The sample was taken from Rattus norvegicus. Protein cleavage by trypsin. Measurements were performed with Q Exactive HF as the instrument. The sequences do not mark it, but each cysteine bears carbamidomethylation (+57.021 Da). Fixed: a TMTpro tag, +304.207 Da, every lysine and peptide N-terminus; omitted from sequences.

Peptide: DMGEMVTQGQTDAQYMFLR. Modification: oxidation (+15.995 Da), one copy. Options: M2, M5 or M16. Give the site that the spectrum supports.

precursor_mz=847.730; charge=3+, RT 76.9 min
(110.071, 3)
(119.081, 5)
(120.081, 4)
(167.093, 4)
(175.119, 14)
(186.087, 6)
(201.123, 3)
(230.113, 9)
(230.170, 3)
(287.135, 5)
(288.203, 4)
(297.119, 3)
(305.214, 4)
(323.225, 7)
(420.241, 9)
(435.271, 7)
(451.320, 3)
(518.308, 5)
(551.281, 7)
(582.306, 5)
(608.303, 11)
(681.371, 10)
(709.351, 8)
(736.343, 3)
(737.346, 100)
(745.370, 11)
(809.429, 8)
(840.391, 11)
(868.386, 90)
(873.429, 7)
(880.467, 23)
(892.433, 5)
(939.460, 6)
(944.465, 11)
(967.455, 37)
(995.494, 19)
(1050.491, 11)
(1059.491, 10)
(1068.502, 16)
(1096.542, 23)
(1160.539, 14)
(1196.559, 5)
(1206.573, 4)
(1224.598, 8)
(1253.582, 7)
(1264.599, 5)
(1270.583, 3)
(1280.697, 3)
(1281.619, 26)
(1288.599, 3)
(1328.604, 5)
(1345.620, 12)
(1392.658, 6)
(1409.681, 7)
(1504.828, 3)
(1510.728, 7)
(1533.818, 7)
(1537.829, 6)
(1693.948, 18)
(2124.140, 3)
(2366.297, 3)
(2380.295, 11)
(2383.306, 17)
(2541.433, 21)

M16 accounts for b5 at 868.386, b7 at 1068.502 and y9 at 1160.539, which M5 cannot do. What is seen for b4 at 737.346, b5 at 868.386 and b6 at 967.455 fits M16 and does not fit M2. The modified residue is M16: DMGEMVTQGQTDAQYM[Oxidation]FLR.

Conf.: almost certain, 99%
Fragment matches: 120.081 is imm. F; 175.119 is y1; 186.087 is QG internal; 201.123 is VT internal; 230.113 is TQ internal; 287.135 is TQG internal; 288.203 is y2; 305.214 is cleaved tag; 420.241 is b1; 435.271 is y3; 518.308 is y4-CH4SO; 551.281 is b2; 582.306 is y4; 608.303 is b3; 681.371 is y5-CH4SO; 709.351 is a4; 737.346 is b4; 745.370 is y5; 809.429 is y6-CH4SO; 840.391 is a5; 868.386 is b5; 873.429 is y6; 880.467 is y7-CH4SO; 939.460 is a6; 944.465 is y7; 967.455 is b6; 995.494 is y8-CH4SO; 1050.491 is b7-H2O; 1059.491 is y8; 1068.502 is b7; 1096.542 is y9-CH4SO; 1160.539 is y9; 1196.559 is b8; 1224.598 is y10-CH4SO; 1253.582 is b9; 1270.583 is y10-H2O; 1281.619 is y11-CH4SO; 1288.599 is y10; 1328.604 is y11-NH3; 1345.620 is y11; 1409.681 is y12-CH4SO; 1510.728 is y13-CH4SO